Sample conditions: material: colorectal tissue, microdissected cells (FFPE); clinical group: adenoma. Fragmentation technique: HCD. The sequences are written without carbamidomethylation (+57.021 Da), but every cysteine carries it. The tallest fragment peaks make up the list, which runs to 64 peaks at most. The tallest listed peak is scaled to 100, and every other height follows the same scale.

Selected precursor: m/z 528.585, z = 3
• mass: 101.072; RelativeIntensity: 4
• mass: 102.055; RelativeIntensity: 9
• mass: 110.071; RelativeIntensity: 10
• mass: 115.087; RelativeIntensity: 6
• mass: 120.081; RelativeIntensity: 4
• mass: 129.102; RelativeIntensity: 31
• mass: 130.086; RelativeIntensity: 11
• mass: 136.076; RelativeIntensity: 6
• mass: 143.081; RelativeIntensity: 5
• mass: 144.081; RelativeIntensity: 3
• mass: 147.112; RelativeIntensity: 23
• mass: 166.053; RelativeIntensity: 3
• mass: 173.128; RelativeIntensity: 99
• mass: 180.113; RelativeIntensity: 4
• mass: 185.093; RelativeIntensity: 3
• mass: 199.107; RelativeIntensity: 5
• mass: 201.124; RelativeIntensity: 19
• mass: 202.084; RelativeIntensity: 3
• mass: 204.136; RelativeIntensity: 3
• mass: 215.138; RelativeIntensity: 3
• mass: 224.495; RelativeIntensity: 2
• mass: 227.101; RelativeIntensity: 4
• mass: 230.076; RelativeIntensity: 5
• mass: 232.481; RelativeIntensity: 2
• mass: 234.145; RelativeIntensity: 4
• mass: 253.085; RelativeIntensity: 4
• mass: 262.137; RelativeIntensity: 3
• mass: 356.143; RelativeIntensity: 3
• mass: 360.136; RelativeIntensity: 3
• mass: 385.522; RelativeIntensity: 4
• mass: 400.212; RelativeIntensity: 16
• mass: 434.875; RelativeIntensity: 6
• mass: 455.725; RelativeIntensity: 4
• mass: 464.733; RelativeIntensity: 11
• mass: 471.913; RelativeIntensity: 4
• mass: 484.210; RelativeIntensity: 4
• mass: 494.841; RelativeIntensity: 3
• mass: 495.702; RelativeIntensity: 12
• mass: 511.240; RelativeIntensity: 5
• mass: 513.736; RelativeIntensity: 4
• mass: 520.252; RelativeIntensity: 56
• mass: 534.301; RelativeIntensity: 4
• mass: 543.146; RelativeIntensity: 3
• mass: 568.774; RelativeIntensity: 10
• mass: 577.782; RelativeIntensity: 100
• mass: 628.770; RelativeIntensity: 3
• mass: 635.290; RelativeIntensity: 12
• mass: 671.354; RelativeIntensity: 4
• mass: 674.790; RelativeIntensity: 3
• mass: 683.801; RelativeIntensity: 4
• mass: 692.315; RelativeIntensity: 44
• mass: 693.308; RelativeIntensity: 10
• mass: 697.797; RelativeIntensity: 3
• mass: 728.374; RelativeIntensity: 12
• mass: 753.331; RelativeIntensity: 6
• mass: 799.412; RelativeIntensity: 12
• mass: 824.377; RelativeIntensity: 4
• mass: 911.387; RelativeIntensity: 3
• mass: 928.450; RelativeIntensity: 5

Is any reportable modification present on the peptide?
The answer is no.

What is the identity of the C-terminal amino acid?
The residue is lysine (K).

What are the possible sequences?
TVNDPEEAGHRSGSK [very high]

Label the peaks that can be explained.
102.055 (Imm-E), 110.071 (Imm-H), 129.102 (y1-H2O), 130.086 (y1-NH3), 147.112 (y1), 173.128 (a2), 199.107 (int PE-CO), 201.124 (b2), 227.101 (int PE), 230.076 (int ND), 234.145 (y2), 356.143 (int PEE), 400.212 (y8++), 455.725 (y9-H2O++), 464.733 (y9++), 520.252 (y10-H2O++), 534.301 (y5), 568.774 (y11-H2O++), 577.782 (y11++), 635.290 (y12++), 671.354 (y6), 683.801 (y13-NH3++), 692.315 (y13++), 728.374 (y7), 799.412 (y8), 928.450 (y9)

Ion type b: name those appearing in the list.
b2.

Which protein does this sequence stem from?
Nucleolar protein 56 (NOP56, O00567), residues 543 to 557.

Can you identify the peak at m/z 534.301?
That peak, m/z 534.301, is y5: the last 5 residues (RSGSK), charge 1+.

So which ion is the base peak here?
m/z 577.782 represents y11++, namely the last 11 residues (PEEAGHRSGSK), charge 2+.